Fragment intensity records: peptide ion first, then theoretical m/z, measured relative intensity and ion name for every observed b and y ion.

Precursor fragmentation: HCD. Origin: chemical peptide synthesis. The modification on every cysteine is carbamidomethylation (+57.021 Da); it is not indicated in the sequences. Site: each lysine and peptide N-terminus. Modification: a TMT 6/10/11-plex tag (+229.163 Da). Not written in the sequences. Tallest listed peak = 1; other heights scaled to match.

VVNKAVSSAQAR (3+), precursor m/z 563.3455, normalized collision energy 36
* (175.119 1.00) y1
* (329.239 0.24) b1
* (428.307 0.08) b2
* (450.308 0.19) b4++
* (485.826 0.24) b5++
* (535.360 0.23) b6++
* (542.350 0.18) b3
* (578.876 0.15) b7++
* (619.316 0.14) y6
* (622.392 0.24) b8++
* (630.865 0.15) y10++
* (657.911 0.28) b9++
* (680.399 0.38) y11++
* (718.384 0.08) y7
* (721.940 0.32) b10++
* (757.459 0.22) b11++
* (789.421 0.10) y8

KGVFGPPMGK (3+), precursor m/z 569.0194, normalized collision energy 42
* (294.218 0.06) b1++
* (322.728 0.34) b2++
* (331.199 0.19) y4++
* (372.263 0.64) b3++
* (376.276 0.30) y1
* (379.725 0.23) y5++
* (433.297 0.56) y2
* (445.797 0.44) b4++
* (474.308 1.00) b5++
* (522.834 0.21) b6++
* (564.338 0.33) y3
* (587.428 0.14) b1
* (636.881 0.05) b8++
* (644.450 0.17) b2
* (661.390 0.88) y4
* (665.391 0.02) b9++
* (743.518 0.19) b3
* (758.443 0.35) y5
* (815.465 0.24) y6
* (890.586 0.16) b4
* (947.608 0.20) b5
* (962.533 0.13) y7
* (1118.623 0.05) y9

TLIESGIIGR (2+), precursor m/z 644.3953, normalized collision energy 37
* (175.119 0.40) y1
* (232.140 0.12) y2
* (331.218 0.46) b1
* (345.224 0.09) y3
* (444.302 0.45) b2
* (458.309 0.03) y4
* (515.330 0.12) y5
* (557.386 0.40) b3
* (602.362 0.62) y6
* (686.429 0.39) b4
* (731.405 0.34) y7
* (773.461 0.14) b5
* (830.482 1.00) b6
* (844.489 0.42) y8
* (943.566 0.63) b7
* (957.573 0.53) y9
* (1056.650 0.12) b8
* (1113.672 0.17) b9

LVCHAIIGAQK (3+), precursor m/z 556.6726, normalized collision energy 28
* (252.671 0.01) y2++
* (370.210 0.43) b4++
* (373.242 0.03) y5++
* (376.276 0.10) y1
* (405.728 1.00) b5++
* (442.323 0.01) b2
* (462.270 0.51) b6++
* (504.334 0.11) y2
* (518.812 0.13) b7++
* (547.323 0.10) b8++
* (575.371 0.10) y3
* (582.842 0.03) b9++
* (602.353 0.07) b3
* (632.393 0.46) y4
* (646.871 0.02) b10++
* (739.412 0.03) b4
* (745.477 0.30) y5
* (810.449 0.03) b5
* (858.561 0.09) y6
* (923.533 0.02) b6
* (929.598 0.02) y7

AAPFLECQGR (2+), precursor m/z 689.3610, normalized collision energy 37
* (175.119 0.41) y1
* (232.140 0.08) y2
* (301.207 1.00) b1
* (360.199 0.11) y3
* (372.244 0.96) b2
* (520.230 0.32) y4
* (616.366 0.59) b4
* (649.272 0.07) y5
* (729.450 0.30) b5
* (762.356 0.13) y6
* (858.492 0.39) b6
* (909.425 0.13) y7
* (1006.477 0.75) y8
* (1077.515 0.32) y9
* (1203.603 0.08) b9

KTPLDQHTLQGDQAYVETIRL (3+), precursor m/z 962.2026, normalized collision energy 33
* (288.203 0.05) y2
* (344.742 0.05) b2++
* (401.287 0.05) y3
* (449.810 0.02) b4++
* (502.335 0.13) y4
* (507.323 1.00) b5++
* (571.353 0.38) b6++
* (587.428 0.11) b1
* (631.377 0.14) y5
* (639.882 0.68) b7++
* (688.476 0.11) b2
* (690.406 0.50) b8++
* (730.446 0.11) y6
* (746.948 0.26) b9++
* (810.977 0.37) b10++
* (839.488 0.09) b11++
* (872.455 0.11) y15++
* (893.509 0.12) y7
* (897.002 0.29) b12++
* (898.613 0.04) b4
* (936.484 0.06) y16++
* (961.031 0.11) b13++
* (964.546 0.14) y8
* (996.549 0.09) b14++
* (1013.640 0.41) b5
* (1078.081 0.05) b15++
* (1092.605 0.27) y9
* (1127.615 0.04) b16++
* (1141.698 0.19) b6
* (1192.137 0.05) b17++
* (1207.632 0.07) y10
* (1264.653 0.37) y11
* (1278.757 0.03) b7
* (1392.712 0.26) y12
* (1505.796 0.17) y13
* (1606.844 0.10) y14

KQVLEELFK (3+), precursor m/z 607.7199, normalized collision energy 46
* (294.218 0.31) b1++
* (358.247 1.00) b2++
* (376.276 0.63) y1
* (407.781 0.64) b3++
* (464.323 0.42) b4++
* (523.344 0.60) y2
* (528.845 0.64) b5++
* (587.428 0.26) b1
* (593.366 0.50) b6++
* (636.428 0.27) y3
* (649.908 0.05) b7++
* (715.487 0.25) b2
* (765.471 0.20) y4
* (814.555 0.13) b3
* (894.513 0.15) y5
* (927.639 0.10) b4
* (1007.597 0.15) y6
* (1056.682 0.13) b5
* (1106.666 0.04) y7
* (1185.724 0.12) b6
* (1234.724 0.03) y8
* (1298.808 0.02) b7

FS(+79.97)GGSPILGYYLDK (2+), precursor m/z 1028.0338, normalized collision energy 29
* (376.276 1.00) y1
* (377.239 0.16) b1
* (491.303 0.15) y2
* (544.237 0.22) b2
* (604.387 0.15) y3
* (745.312 0.20) b5
* (767.450 0.21) y4
* (930.513 0.10) y5
* (955.449 0.11) b7
* (987.535 0.46) y6
* (1068.533 0.12) b8
* (1100.619 0.24) y7
* (1310.756 0.46) y9
* (1397.788 0.05) y10
* (1511.831 0.28) y12
* (1679.792 0.14) b13